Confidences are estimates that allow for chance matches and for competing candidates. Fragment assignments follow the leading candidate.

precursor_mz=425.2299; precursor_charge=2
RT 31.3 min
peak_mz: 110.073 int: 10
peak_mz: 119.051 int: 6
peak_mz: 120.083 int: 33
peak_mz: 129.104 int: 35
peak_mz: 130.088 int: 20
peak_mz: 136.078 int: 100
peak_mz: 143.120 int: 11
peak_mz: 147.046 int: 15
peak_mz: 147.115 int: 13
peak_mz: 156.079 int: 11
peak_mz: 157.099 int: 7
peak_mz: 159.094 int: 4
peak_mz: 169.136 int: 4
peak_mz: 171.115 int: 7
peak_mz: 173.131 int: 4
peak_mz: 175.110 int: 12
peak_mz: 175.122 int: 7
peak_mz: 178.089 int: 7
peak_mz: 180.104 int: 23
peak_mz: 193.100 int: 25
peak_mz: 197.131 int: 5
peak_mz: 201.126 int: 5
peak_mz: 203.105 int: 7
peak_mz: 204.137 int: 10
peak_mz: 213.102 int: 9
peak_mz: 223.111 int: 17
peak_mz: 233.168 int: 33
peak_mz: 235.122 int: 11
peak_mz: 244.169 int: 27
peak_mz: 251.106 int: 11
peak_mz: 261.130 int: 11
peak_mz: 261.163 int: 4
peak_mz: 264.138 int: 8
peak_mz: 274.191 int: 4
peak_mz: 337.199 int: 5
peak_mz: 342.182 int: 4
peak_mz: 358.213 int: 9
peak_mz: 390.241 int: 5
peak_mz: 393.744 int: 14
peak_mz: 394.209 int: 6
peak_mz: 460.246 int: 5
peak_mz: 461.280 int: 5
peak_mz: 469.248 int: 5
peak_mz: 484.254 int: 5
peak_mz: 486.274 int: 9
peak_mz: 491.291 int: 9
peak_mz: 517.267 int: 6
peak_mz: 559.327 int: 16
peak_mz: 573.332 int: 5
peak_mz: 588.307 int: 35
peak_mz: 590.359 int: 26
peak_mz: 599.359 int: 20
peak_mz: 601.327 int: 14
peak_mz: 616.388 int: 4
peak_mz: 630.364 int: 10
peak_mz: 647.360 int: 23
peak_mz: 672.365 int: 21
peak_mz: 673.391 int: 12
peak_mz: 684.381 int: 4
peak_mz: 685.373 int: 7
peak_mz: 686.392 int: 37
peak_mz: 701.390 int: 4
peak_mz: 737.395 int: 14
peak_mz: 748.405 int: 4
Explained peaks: 147.115 y1 +K, 461.280 y4 +NTV, 647.360 y5 +W, 748.405 y6 +T, 203.105 b2 +TT, 129.104 y1-H2O, 130.088 y1-NH3, 175.110 a2, 159.094 W immonium
First choice: TTWNTVK - probable
PTMs: none; Molecular formula: C38H60N10O12; Precursor error: +7.1 ppm; Bonds covered: 4 of 6; Measured neutral mass: 848.445 Da

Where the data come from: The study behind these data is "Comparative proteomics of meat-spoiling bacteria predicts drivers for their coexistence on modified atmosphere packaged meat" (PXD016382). The sample: material: bacterial cells; medium: meat simulation medium; time: exponential growth phase. The proteins underwent trypsin digestion. Which instrument and fragmentation? Q Exactive HF-X and HCD.